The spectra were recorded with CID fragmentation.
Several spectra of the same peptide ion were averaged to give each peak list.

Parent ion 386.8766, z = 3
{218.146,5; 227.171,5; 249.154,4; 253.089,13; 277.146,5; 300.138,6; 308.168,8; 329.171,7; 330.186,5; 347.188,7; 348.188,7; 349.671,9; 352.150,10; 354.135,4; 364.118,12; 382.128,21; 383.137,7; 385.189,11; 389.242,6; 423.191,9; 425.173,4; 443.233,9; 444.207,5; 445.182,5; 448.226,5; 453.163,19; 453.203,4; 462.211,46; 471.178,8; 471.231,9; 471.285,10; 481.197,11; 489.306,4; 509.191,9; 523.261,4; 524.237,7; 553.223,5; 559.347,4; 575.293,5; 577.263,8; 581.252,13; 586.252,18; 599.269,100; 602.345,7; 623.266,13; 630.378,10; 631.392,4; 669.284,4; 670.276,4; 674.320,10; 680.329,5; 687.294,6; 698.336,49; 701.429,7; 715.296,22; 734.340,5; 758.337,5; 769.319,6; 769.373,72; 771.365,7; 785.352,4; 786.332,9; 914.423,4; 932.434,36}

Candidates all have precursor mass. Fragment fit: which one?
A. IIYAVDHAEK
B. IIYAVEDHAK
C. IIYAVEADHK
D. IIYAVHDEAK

Choice D (IIYAVHDEAK).

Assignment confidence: 0.99
Assigned peaks:
218.146: y2
227.171: b2
249.154: IY-CO internal
253.089: HD internal
277.146: IY internal
300.138: y5++
308.168: AVH internal
329.171: y3-H2O
347.188: y3
348.188: IYA internal
349.671: y6++
352.150: VHD internal
364.118: HDE-H2O internal
382.128: HDE internal
383.137: HDE internal isotope
385.189: y7++
423.191: AVHD internal
444.207: y4-H2O
445.182: y4-NH3
453.163: HDEA internal
462.211: y4
471.231: b8++
481.197: VHDE internal
523.261: y9++
581.252: y5-H2O
599.269: y5
680.329: y6-H2O
698.336: y6
769.373: y7
914.423: y8-H2O
932.434: y8